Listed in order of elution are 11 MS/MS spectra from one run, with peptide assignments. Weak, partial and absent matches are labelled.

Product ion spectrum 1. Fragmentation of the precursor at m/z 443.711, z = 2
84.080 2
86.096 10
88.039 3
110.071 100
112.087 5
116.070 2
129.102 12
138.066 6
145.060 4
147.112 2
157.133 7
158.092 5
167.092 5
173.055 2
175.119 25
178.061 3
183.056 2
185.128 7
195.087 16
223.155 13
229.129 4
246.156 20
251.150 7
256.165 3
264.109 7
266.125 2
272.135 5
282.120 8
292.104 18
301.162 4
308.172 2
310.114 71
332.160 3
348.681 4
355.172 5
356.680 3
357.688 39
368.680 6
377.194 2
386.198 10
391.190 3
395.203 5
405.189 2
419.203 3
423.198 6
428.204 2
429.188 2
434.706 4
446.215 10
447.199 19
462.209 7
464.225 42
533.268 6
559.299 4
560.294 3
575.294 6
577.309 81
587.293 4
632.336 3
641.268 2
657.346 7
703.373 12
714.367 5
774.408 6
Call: DGHIW(+31.99)AR, 90%
Observed mass: 885.407 Da
Ion assignments: 175.119 is y1 | 246.156 is y2 | 464.225 is y3 | 577.309 is y4 | 714.367 is y5 | 357.688 is y5 2+ | 386.198 is y6 2+ | 173.055 is b2 | 310.114 is b3 | 423.198 is b4 | 641.268 is b5 | 158.092 is y1-NH3 | 229.129 is y2-NH3 | 446.215 is y3-H2O | 447.199 is y3-NH3 | 559.299 is y4-H2O | 292.104 is b3-H2O | 405.189 is b4-H2O | 88.039 is a1 | 145.060 is a2 | 282.120 is a3 | 395.203 is a4 | 434.706 is precursor-H2O 2+ | 167.092 is internal-GH-CO | 195.087 is internal-GH | 223.155 is internal-HI-CO | 251.150 is internal-HI | 308.172 is internal-GHI | 332.160 is internal-IW(+31.99) | 86.096 is imm. L/I | 110.071 is imm. H | 112.087 is imm. R-NH3

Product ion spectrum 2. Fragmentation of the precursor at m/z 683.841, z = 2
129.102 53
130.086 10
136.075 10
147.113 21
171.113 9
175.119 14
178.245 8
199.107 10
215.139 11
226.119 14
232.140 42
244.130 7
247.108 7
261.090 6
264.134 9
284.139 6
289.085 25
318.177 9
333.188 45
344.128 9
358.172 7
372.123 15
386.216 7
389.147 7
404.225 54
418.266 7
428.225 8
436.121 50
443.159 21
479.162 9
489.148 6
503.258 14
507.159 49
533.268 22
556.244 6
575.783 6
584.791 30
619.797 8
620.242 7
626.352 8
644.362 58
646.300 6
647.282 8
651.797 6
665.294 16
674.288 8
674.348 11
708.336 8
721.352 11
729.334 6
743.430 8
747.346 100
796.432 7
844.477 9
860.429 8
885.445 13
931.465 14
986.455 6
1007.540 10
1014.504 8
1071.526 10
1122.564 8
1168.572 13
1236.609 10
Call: PTPWNETIHSGK, 85%
Observed mass: 1365.667 Da
Ion assignments: 147.113 is y1 | 428.225 is y4 | 885.445 is y8 | 1071.526 is y9 | 1168.572 is y10 | 584.791 is y10 2+ | 199.107 is b2 | 129.102 is y1-H2O | 130.086 is y1-NH3 | 575.783 is y10-H2O 2+ | 171.113 is a2

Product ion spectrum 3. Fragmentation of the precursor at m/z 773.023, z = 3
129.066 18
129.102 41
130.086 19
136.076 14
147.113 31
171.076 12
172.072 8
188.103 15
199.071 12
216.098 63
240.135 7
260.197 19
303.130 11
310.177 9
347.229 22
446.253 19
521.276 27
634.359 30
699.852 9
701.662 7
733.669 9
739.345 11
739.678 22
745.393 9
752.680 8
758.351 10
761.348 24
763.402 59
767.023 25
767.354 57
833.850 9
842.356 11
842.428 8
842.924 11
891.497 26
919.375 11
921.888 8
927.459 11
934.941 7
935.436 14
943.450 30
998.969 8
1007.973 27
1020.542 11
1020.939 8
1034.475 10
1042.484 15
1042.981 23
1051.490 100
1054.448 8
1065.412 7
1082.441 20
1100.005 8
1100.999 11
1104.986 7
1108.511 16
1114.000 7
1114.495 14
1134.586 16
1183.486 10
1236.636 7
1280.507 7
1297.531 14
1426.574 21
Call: TNSESDREYTNEKDLM(+57.02)SLK, 40% / TNSESDREYTNEKD(+57.02)LMSLK, 30% / TNSESDREYTNEK(+57.02)DLMSLK, 5%
Too few site-determining ions to place the modification firmly.
Observed mass: 2316.047 Da
Ion assignments (best match): 147.113 is y1 | 260.197 is y2 | 347.229 is y3 | 763.402 is y6 | 891.497 is y7 | 446.253 is y7 2+ | 1020.542 is y8 | 1134.586 is y9 | 699.852 is y11 2+ | 842.428 is y13 2+ | 943.450 is y15 2+ | 1007.973 is y16 2+ | 1051.490 is y17 2+ | 1108.511 is y18 2+ | 739.345 is y18 3+ | 216.098 is b2 | 303.130 is b3 | 919.375 is b8 | 1082.441 is b9 | 1183.486 is b10 | 1297.531 is b11 | 1426.574 is b12 | 129.102 is y1-H2O | 130.086 is y1-NH3 | 745.393 is y6-H2O | 934.941 is y15-NH3 2+ | 998.969 is y16-H2O 2+ | 1042.484 is y17-H2O 2+ | 1042.981 is y17-NH3 2+ | 1100.005 is y18-NH3 2+ | 199.071 is b2-NH3 | 1065.412 is b9-NH3 | 1280.507 is b11-NH3 | 188.103 is a2 | 1054.448 is a9 | 767.023 is precursor-H2O 3+ | 767.354 is precursor-NH3 3+ | 136.076 is imm. Y | 739.678 is y18 3+ iso1 | 842.924 is y13 2+ iso1 | 935.436 is y15-NH3 2+ iso1

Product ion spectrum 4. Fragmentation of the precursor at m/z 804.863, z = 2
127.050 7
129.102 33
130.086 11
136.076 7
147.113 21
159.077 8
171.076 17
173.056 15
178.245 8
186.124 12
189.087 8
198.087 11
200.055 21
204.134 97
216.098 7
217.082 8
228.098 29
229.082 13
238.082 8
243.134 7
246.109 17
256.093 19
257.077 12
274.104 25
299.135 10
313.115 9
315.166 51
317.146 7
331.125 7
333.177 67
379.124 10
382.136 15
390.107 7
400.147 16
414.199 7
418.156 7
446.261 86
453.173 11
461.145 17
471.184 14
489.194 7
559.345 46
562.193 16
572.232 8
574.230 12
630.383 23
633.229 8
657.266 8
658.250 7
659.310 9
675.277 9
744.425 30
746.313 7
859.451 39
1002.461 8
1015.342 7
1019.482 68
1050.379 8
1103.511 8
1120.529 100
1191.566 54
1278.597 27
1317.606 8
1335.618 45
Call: GN(+0.98)AGSTAC(+57.02)DNTLLEGK, 65% / GN(+0.98)AGSATC(+57.02)DNTLLEGK, 5%
The peaks leave doubt about the order of one residue pair.
Observed mass: 1607.711 Da
Ion assignments (best match): 147.113 is y1 | 204.134 is y2 | 333.177 is y3 | 446.261 is y4 | 559.345 is y5 | 1120.529 is y10 | 173.056 is b2 | 489.194 is b6 | 1050.379 is b11 | 129.102 is y1-H2O | 130.086 is y1-NH3 | 186.124 is y2-H2O | 315.166 is y3-H2O | 1103.511 is y10-NH3 | 471.184 is b6-H2O | 216.098 is a3 | 171.076 is internal-ST-H2O | 189.087 is internal-ST | 228.098 is internal-GST-H2O | 243.134 is internal-LE | 246.109 is internal-GST | 313.115 is internal-DNT-H2O | 317.146 is internal-AGST | 331.125 is internal-DNT | 390.107 is internal-C(+57.02)DN | 461.145 is internal-AC(+57.02)DN

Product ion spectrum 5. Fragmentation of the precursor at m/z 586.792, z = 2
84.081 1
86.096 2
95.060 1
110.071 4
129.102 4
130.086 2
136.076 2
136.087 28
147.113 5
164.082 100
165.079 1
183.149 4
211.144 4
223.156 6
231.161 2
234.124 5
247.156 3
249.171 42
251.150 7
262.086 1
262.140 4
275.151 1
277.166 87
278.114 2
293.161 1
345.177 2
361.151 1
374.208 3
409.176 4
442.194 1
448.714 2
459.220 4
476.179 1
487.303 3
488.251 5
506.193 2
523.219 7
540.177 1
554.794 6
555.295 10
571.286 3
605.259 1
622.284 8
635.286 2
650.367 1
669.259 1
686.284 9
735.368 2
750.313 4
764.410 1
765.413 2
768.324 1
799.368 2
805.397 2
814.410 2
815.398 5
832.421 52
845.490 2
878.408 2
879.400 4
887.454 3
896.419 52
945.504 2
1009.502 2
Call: (+26.02)-HLPIYNM(+15.99)DK, 85%
Observed mass: 1171.569 Da
Ion assignments: 147.113 is y1 | 262.140 is y2 | 409.176 is y3 | 523.219 is y4 | 686.284 is y5 | 799.368 is y6 | 896.419 is y7 | 448.714 is y7 2+ | 1009.502 is y8 | 164.082 is b1 | 277.166 is b2 | 487.303 is b4 | 650.367 is b5 | 764.410 is b6 | 129.102 is y1-H2O | 130.086 is y1-NH3 | 345.177 is y3-CH4SO | 459.220 is y4-CH4SO | 506.193 is y4-NH3 | 622.284 is y5-CH4SO | 669.259 is y5-NH3 | 735.368 is y6-CH4SO | 832.421 is y7-CH4SO | 878.408 is y7-H2O | 879.400 is y7-NH3 | 945.504 is y8-CH4SO | 136.087 is a1 | 249.171 is a2 | 554.794 is precursor-CH4SO 2+ | 183.149 is internal-LP-CO | 211.144 is internal-LP | 262.086 is internal-NM(+15.99) | 278.114 is internal-YN | 374.208 is internal-PIY | 488.251 is internal-PIYN | 540.177 is internal-YNM(+15.99)D | 635.286 is internal-PIYNM(+15.99) | 750.313 is internal-PIYNM(+15.99)D | 84.081 is imm. K-NH3 | 86.096 is imm. L/I | 110.071 is imm. H | 136.076 is imm. Y

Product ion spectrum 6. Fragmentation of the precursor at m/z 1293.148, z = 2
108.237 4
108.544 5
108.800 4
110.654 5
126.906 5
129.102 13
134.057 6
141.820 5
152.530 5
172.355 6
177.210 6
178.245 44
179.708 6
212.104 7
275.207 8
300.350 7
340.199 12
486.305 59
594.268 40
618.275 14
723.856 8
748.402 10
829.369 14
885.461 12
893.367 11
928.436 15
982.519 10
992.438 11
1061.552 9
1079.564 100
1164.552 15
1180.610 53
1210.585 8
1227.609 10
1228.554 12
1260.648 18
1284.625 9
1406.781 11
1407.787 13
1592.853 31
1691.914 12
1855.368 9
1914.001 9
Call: TTDGKDM(+15.99)QVWIITPPHFDPNKK picked at isotope +1, 99%
Observed mass: 2584.281 Da (M+1 peak)
Ion assignments: 275.207 is y2 | 486.305 is y4 | 748.402 is y6 | 885.461 is y7 | 982.519 is y8 | 1079.564 is y9 | 1180.610 is y10 | 1406.781 is y12 | 1592.853 is y13 | 1691.914 is y14 | 618.275 is b6 | 893.367 is b8 | 992.438 is b9 | 129.102 is y1-H2O | 1061.552 is y9-H2O | 829.369 is b8-CH4SO | 928.436 is b9-CH4SO | 1227.609 is b11-CH4SO | 1210.585 is b21-H2O 2+ | 1260.648 is precursor-CH4SO 2+ | 212.104 is internal-PN | 340.199 is internal-PNK | 594.268 is internal-PPHFD | 1407.787 is y12 iso1

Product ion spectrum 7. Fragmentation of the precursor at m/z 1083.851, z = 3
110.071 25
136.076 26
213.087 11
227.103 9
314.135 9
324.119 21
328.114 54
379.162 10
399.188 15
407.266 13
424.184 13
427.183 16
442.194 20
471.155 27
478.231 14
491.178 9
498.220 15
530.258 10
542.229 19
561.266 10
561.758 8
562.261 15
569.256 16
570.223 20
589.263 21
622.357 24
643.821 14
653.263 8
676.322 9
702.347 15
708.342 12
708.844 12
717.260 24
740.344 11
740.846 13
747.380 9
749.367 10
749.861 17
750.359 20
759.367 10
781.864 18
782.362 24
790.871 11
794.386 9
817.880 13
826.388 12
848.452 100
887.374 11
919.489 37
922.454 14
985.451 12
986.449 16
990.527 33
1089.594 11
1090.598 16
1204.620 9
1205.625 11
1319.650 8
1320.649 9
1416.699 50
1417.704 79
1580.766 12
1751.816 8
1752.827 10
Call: no confident match
Observed mass: 3248.531 Da

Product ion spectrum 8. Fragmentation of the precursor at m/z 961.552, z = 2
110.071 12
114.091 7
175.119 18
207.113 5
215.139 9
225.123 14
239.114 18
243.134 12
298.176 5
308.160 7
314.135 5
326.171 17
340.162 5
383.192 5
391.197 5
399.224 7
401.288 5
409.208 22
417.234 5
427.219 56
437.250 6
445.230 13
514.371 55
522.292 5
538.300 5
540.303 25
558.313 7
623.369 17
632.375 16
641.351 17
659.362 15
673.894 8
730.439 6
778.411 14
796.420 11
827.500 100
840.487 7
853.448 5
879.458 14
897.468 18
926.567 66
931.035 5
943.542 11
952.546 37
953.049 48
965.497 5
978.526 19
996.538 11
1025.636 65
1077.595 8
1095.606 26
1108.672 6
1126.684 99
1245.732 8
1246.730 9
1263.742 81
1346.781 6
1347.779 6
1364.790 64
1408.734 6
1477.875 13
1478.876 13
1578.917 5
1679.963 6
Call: (+42.01)-VTTTLTHTVVPTDILIR, 85%
Observed mass: 1921.089 Da
Ion assignments: 175.119 is y1 | 401.288 is y3 | 514.371 is y4 | 730.439 is y6 | 827.500 is y7 | 926.567 is y8 | 1025.636 is y9 | 1126.684 is y10 | 1263.742 is y11 | 632.375 is y11 2+ | 1364.790 is y12 | 1477.875 is y13 | 1578.917 is y14 | 1679.963 is y15 | 840.487 is y15 2+ | 243.134 is b2 | 445.230 is b4 | 558.313 is b5 | 659.362 is b6 | 796.420 is b7 | 897.468 is b8 | 996.538 is b9 | 1095.606 is b10 | 1408.734 is b13 | 1108.672 is y10-H2O | 1245.732 is y11-H2O | 623.369 is y11-H2O 2+ | 1346.781 is y12-H2O | 673.894 is y12-H2O 2+ | 225.123 is b2-H2O | 326.171 is b3-H2O | 427.219 is b4-H2O | 540.303 is b5-H2O | 641.351 is b6-H2O | 778.411 is b7-H2O | 879.458 is b8-H2O | 978.526 is b9-H2O | 1077.595 is b10-H2O | 114.091 is a1 | 215.139 is a2 | 417.234 is a4 | 952.546 is precursor-H2O 2+ | 239.114 is internal-TH | 298.176 is internal-VPT | 314.135 is internal-PTD | 340.162 is internal-THT | 437.250 is internal-HTVV | 110.071 is imm. H | 953.049 is precursor-H2O 2+ iso1 | 1246.730 is y11-H2O iso1 | 1347.779 is y12-H2O iso1 | 1478.876 is y13 iso1

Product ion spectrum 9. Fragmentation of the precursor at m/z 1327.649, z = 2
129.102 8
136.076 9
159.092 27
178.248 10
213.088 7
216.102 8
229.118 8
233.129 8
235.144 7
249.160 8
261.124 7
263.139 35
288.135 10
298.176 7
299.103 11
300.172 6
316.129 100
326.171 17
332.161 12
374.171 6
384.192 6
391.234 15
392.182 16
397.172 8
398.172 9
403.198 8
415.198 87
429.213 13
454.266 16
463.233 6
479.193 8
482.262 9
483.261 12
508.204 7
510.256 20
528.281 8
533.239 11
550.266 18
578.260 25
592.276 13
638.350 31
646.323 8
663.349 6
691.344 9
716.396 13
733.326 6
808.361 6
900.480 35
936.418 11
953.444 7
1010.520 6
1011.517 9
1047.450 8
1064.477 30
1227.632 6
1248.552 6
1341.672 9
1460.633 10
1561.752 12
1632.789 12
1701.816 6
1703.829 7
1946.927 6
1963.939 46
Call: WEVYIPYAAGYNAQQPSPDIKPF, 99%
Observed mass: 2653.283 Da
Ion assignments: 263.139 is y2 | 391.234 is y3 | 716.396 is y6 | 900.480 is y8 | 1227.632 is y11 | 1341.672 is y12 | 1561.752 is y14 | 1632.789 is y15 | 1703.829 is y16 | 1963.939 is y18 | 316.129 is b2 | 415.198 is b3 | 578.260 is b4 | 691.344 is b5 | 1010.520 is y9-H2O | 1011.517 is y9-NH3 | 1946.927 is y18-NH3 | 288.135 is a2 | 550.266 is a4 | 663.349 is a5 | 213.088 is internal-PD | 229.118 is internal-EV | 233.129 is internal-PY-CO | 261.124 is internal-PY | 326.171 is internal-PDI | 332.161 is internal-PYA | 374.171 is internal-EVY-H2O | 392.182 is internal-EVY | 397.172 is internal-PSPD | 403.198 is internal-PYAA | 454.266 is internal-PDIK | 510.256 is internal-PSPDI | 638.350 is internal-PSPDIK | 136.076 is imm. Y | 159.092 is imm. W

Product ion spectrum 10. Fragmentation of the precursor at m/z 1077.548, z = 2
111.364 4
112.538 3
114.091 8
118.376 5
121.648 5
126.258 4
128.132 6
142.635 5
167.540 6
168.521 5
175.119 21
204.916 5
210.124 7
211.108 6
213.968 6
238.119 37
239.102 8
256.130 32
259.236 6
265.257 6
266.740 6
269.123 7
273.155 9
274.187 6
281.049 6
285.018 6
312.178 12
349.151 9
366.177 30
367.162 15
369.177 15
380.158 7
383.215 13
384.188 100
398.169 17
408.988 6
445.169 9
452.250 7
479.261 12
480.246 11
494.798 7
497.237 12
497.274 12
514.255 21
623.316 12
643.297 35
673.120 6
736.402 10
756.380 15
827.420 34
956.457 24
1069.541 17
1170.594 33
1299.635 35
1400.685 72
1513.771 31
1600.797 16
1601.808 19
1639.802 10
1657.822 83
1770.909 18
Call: (+42.01)-VNQIGSLTETLEAIEMAHR, 65%
Observed mass: 2153.081 Da
Ion assignments: 175.119 is y1 | 312.178 is y2 | 383.215 is y3 | 514.255 is y4 | 643.297 is y5 | 756.380 is y6 | 827.420 is y7 | 956.457 is y8 | 1069.541 is y9 | 1170.594 is y10 | 1299.635 is y11 | 1400.685 is y12 | 1513.771 is y13 | 1600.797 is y14 | 1657.822 is y15 | 1770.909 is y16 | 256.130 is b2 | 384.188 is b3 | 497.274 is b4 | 1639.802 is y15-H2O | 238.119 is b2-H2O | 239.102 is b2-NH3 | 366.177 is b3-H2O | 367.162 is b3-NH3 | 479.261 is b4-H2O | 480.246 is b4-NH3 | 623.316 is b6-H2O | 736.402 is b7-H2O | 114.091 is a1 | 1601.808 is y14 iso1

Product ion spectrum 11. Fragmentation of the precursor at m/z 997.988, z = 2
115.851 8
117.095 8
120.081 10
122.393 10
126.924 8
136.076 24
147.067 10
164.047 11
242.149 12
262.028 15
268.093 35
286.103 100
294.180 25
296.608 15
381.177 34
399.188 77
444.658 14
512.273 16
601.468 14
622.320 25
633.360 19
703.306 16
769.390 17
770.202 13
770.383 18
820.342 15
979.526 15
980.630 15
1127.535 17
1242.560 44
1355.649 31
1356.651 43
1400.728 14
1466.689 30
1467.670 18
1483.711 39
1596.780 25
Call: (+42.01)-ENLLQLDEQTFNDVFK, 80%
Observed mass: 1993.961 Da
Ion assignments: 294.180 is y2 | 622.320 is y5 | 769.390 is y6 | 1127.535 is y9 | 1242.560 is y10 | 1355.649 is y11 | 1483.711 is y12 | 1596.780 is y13 | 286.103 is b2 | 399.188 is b3 | 512.273 is b4 | 1466.689 is y12-NH3 | 268.093 is b2-H2O | 381.177 is b3-H2O | 242.149 is internal-LQ | 120.081 is imm. F | 1356.651 is y11 iso1

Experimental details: The sample material stems from Prevotella intermedia ATCC 25611 = DSM 20706. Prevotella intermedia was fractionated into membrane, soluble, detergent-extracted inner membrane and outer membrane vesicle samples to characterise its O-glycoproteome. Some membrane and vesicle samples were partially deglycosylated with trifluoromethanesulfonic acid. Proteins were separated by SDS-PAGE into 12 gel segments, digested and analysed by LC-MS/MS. Recorded for this sample: strain: ATCC 25611. Enzymatic digestion was performed using trypsin. These spectra were measured on Orbitrap Fusion Lumos.